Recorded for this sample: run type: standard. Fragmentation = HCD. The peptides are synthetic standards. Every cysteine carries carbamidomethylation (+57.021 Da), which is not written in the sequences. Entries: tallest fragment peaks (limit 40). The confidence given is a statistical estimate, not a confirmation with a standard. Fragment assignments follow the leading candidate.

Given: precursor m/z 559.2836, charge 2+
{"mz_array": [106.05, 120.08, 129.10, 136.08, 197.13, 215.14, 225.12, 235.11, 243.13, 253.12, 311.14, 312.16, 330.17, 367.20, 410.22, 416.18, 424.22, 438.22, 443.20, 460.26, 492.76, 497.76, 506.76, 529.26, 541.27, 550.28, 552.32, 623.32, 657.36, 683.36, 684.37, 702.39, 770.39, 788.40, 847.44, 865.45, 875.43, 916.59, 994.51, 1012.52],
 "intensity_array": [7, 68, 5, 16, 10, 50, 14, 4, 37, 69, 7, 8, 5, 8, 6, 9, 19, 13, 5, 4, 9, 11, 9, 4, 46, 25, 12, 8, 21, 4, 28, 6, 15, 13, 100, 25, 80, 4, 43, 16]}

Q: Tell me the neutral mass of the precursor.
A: It is 1116.553 Da, since (m/z − 1.00728) × 2 gives that value.

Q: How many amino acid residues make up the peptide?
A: It has 9 residues.

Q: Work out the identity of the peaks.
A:
106.05  y1 +S
253.12  y2 +F
416.18  y3 +Y
529.26  y4 +I
657.36  y5 +K
788.40  y6 +M
875.43  y7 +S
438.22  y7++
243.13  b2 +EL
330.17  b3 +S
702.39  b6 +MKI
865.45  b7 +Y
1012.52  b8 +F
506.76  b8++
235.11  y2-H2O
770.39  y6-H2O
225.12  b2-H2O
312.16  b3-H2O
443.20  b4-H2O
684.37  b6-H2O
847.44  b7-H2O
424.22  b7-H2O++
994.51  b8-H2O
497.76  b8-H2O++
215.14  a2
550.28  p-H2O++
311.14  int YF
552.32  int KIYF
120.08  imm F
136.08  imm Y

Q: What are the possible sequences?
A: ELSMKIYFS
Est. probability: 99%
Also possible: n/a

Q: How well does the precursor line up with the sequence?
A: We calculate m/z 559.2835, so the error is +0.1 ppm.

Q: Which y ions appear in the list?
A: y1, y2, y3, y4, y5, y6 and y7.